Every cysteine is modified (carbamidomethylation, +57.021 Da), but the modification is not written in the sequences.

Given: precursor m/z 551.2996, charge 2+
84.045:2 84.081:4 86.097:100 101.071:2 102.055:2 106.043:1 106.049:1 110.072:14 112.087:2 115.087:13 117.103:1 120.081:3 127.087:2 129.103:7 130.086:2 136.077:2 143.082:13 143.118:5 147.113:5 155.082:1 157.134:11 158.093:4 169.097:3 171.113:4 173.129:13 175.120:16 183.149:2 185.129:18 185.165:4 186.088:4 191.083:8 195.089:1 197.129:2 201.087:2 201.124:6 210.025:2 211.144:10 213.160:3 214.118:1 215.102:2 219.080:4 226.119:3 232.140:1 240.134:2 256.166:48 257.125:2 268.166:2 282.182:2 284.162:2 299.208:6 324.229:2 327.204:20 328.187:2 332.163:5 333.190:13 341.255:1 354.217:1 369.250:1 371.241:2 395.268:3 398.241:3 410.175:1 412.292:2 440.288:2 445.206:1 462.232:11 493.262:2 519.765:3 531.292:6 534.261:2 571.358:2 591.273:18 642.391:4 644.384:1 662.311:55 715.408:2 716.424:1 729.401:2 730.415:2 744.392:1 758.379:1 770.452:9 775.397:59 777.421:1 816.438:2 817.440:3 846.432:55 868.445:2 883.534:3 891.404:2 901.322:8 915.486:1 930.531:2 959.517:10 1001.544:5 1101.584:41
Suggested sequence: AALALAEEGTR
Match confidence: 99%
Modified residues: none; Molecular formula: C46H80N14O17; Theoretical neutral mass: 1100.5826 Da; Intensity explained: 65%; Bond coverage: 8 of 10; From protein: Alkyl hydroperoxide reductase AhpD (ahpD1, A0ABY3YU00); Protein positions: 89-99; Stretches of unproven order: G9-T10
Annotated peaks: 175.120 y1; 333.190 y3; 462.232 y4; 591.273 y5; 662.311 y6; 775.397 y7; 846.432 y8; 959.517 y9; 143.082 b2; 256.166 b3; 327.204 b4; 440.288 b5; 158.093 y1-17; 445.206 y4-17; 115.087 a2; 299.208 a4; 412.292 a5; 157.134 internal AL-28; 185.129 internal AL; 201.087 internal AE; 369.250 internal ALAL; 84.045 immonium E-18; 86.097 immonium L/I; 102.055 immonium E; 112.087 immonium R-17

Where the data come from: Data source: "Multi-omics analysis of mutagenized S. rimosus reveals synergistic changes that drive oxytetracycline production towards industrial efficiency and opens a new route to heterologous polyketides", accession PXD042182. The origin of the sample is Streptomyces rimosus subsp. rimosus. Experimental condition: material: cells. The digesting enzyme was trypsin. Instrument for these spectra: Q Exactive HF. The software merged each recognised isotope cluster into one peak at charge 1.